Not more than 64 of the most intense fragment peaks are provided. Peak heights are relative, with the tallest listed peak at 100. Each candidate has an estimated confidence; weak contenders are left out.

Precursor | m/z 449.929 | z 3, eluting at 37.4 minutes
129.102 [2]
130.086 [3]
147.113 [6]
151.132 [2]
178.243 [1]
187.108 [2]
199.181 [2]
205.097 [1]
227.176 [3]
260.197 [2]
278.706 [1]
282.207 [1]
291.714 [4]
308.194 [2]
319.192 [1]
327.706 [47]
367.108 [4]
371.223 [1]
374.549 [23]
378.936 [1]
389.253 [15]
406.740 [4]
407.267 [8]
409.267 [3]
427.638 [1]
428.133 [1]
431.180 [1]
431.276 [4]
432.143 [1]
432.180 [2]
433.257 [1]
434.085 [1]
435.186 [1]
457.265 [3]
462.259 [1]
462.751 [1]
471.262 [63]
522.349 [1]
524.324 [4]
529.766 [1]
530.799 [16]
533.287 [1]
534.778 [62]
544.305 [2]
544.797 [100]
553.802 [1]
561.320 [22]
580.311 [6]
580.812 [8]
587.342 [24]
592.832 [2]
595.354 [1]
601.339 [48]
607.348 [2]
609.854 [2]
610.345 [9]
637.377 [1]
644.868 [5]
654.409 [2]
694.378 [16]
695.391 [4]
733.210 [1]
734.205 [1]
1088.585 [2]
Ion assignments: y(1) = 147.113, y(2) = 260.197, y(3) = 407.267, y(5) = 607.348, y(6) = 694.378, b(5) = 654.409, b(5)²⁺ = 327.706, b(6)²⁺ = 371.223, b(7)²⁺ = 406.740, b(8)²⁺ = 471.262, b(9) = 1088.585, b(9)²⁺ = 544.797, b(10)²⁺ = 601.339, y(1)-H2O = 129.102, y(1)-NH3 = 130.086, y(3)-H2O = 389.253, y(10)-H2O²⁺ = 587.342, b(3)-NH3 = 409.267, b(4)-NH3 = 522.349, b(5)-NH3 = 637.377, b(5)-NH3²⁺ = 319.192, b(8)-H2O²⁺ = 462.259, b(8)-NH3²⁺ = 462.751, int(IL-CO) = 199.181, int(IL) = 227.176, int(SAEF) = 435.186
Candidate: RRILDSAEFIK - very high, 99%
Mods: none
Chemical formula: C60H102N18O17
Theoretical neutral mass: 1346.7670 Da
Intensity explained: 63%
Backbone bonds with an ion: 6 of 10
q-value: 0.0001
Protein: General transcription factor II-I (GTF2I, P78347)
Taxon: Homo sapiens

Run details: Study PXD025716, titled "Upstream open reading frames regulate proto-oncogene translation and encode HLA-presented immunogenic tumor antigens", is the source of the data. The material is from Homo sapiens. The sample: material: CD34-enriched hematopoietic progenitor cells from mobilized blood; clinical group: benign (no hematological malignancy); extract: HLA class I peptides (W6/32 immunoaffinity); method: nano-LC-MS/MS, Orbitrap Fusion Lumos, CID, positive. The peptides under study were measured in the absence of a protease digestion step. The peptide ions were fragmented by CID.